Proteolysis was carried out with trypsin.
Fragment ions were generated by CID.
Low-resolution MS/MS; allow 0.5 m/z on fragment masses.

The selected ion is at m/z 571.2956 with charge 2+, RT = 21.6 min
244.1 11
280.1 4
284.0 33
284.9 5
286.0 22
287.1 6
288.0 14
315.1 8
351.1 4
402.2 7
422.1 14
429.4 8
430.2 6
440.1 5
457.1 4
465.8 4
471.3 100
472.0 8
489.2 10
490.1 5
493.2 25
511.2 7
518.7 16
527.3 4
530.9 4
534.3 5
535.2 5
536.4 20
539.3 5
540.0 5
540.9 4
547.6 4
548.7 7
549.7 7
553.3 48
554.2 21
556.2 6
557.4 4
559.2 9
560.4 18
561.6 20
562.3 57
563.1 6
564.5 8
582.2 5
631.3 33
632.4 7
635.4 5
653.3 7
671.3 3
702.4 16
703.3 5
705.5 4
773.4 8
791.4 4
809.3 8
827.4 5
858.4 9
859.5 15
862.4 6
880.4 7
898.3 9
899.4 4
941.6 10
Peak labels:
244.1,y2
315.1,y3
402.2,y4
489.2,y5
560.4,y6
631.3,y7
702.4,y8
773.4,y9
941.6,y11
471.3,y11^2
440.1,b5
511.2,b6
582.2,b7
653.3,b8
898.3,b11
280.1,b3-H2O
351.1,b4-H2O
422.1,b5-H2O
493.2,b6-H2O
635.4,b8-H2O
809.3,b10-H2O
880.4,b11-H2O
562.3,precursor-H2O^2
632.4,y7+i
703.3,y8+i
899.4,b11+i
First choice: EAPAAAAASSAPK
Estimated probability: 0.99
Other candidates: none
Mods: none; Theoretical neutral mass: 1140.5775 Da; Error: -0.7 ppm; Intensity explained: 52%; Bond coverage: 9 of 12